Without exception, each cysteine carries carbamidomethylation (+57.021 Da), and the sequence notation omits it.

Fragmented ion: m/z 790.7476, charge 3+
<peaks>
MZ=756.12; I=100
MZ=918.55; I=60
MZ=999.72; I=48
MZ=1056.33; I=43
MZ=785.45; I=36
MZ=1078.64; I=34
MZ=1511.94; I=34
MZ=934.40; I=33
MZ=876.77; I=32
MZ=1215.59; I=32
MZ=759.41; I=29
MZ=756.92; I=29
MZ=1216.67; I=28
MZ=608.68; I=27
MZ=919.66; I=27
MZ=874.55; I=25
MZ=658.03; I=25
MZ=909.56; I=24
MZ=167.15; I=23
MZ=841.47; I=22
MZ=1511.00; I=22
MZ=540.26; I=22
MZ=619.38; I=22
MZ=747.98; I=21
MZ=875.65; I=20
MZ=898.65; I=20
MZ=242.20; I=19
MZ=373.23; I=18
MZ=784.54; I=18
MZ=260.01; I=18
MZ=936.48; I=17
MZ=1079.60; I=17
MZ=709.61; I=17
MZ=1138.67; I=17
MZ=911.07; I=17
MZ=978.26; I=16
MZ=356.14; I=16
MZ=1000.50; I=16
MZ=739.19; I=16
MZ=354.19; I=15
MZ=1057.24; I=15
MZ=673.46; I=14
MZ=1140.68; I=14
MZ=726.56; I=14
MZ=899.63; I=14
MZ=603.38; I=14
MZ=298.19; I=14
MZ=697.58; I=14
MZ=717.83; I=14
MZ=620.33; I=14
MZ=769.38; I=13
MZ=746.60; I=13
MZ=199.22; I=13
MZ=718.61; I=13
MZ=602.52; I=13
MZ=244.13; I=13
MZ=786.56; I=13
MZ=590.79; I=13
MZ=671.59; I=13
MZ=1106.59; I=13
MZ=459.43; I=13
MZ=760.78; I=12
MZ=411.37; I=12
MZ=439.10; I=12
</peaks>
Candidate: QMLMDAGLPVVHCPSHIIPVR 99%
Mods: only the fixed ones; Elemental formula: C104H172N30O27S3; Monoisotopic mass: 2369.2170 Da; Mass error: +1.7 ppm; Protein: 5-aminolevulinate synthase, non-specific, mitochondrial (ALAS1, P13196); Organism: Homo sapiens; Stretches of unproven order: Q1-M2, A6-L8, P9-V10, S15-R21
Peak labels:
<peaks>
MZ=756.12; I=100; ion=y13^2+
MZ=918.55; I=60; ion=y8
MZ=999.72; I=48; ion=y18^2+
MZ=1056.33; I=43; ion=y19^2+
MZ=785.45; I=36; ion=?
MZ=1078.64; I=34; ion=y9
MZ=1511.94; I=34; ion=?
MZ=934.40; I=33; ion=y17^2+
MZ=876.77; I=32; ion=y16^2+
MZ=1215.59; I=32; ion=y10
MZ=759.41; I=29; ion=?
MZ=756.92; I=29; ion=?
MZ=1216.67; I=28; ion=y10 isotope
MZ=608.68; I=27; ion=y10^2+
MZ=919.66; I=27; ion=y8 isotope
MZ=874.55; I=25; ion=?
MZ=658.03; I=25; ion=y11^2+
MZ=909.56; I=24; ion=?
MZ=167.15; I=23; ion=?
MZ=841.47; I=22; ion=?
MZ=1511.00; I=22; ion=y13
MZ=540.26; I=22; ion=?
MZ=619.38; I=22; ion=b5
MZ=747.98; I=21; ion=?
MZ=875.65; I=20; ion=?
MZ=898.65; I=20; ion=?
MZ=242.20; I=19; ion=b2-H2O
MZ=373.23; I=18; ion=b3
MZ=784.54; I=18; ion=?
MZ=260.01; I=18; ion=b2
MZ=936.48; I=17; ion=?
MZ=1079.60; I=17; ion=y9 isotope
MZ=709.61; I=17; ion=?
MZ=1138.67; I=17; ion=?
MZ=911.07; I=17; ion=?
MZ=978.26; I=16; ion=?
MZ=356.14; I=16; ion=b3-NH3
MZ=1000.50; I=16; ion=?
MZ=739.19; I=16; ion=?
MZ=354.19; I=15; ion=y3-NH3
MZ=1057.24; I=15; ion=?
MZ=673.46; I=14; ion=?
MZ=1140.68; I=14; ion=?
MZ=726.56; I=14; ion=?
MZ=899.63; I=14; ion=?
MZ=603.38; I=14; ion=?
MZ=298.19; I=14; ion=?
MZ=697.58; I=14; ion=?
MZ=717.83; I=14; ion=b13-H2O^2+
MZ=620.33; I=14; ion=?
MZ=769.38; I=13; ion=?
MZ=746.60; I=13; ion=?
MZ=199.22; I=13; ion=?
MZ=718.61; I=13; ion=?
MZ=602.52; I=13; ion=?
MZ=244.13; I=13; ion=?
MZ=786.56; I=13; ion=?
MZ=590.79; I=13; ion=?
MZ=671.59; I=13; ion=?
MZ=1106.59; I=13; ion=?
MZ=459.43; I=13; ion=?
MZ=760.78; I=12; ion=?
MZ=411.37; I=12; ion=y7^2+
MZ=439.10; I=12; ion=y11^3+
</peaks>

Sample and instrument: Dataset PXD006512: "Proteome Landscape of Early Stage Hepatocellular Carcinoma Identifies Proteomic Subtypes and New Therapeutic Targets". Taxon: Homo sapiens. Protein digestion was performed with trypsin. Peptides were fragmented with HCD and the spectra were recorded on Orbitrap Fusion. The fragment scans are low resolution (about ±0.5 m/z).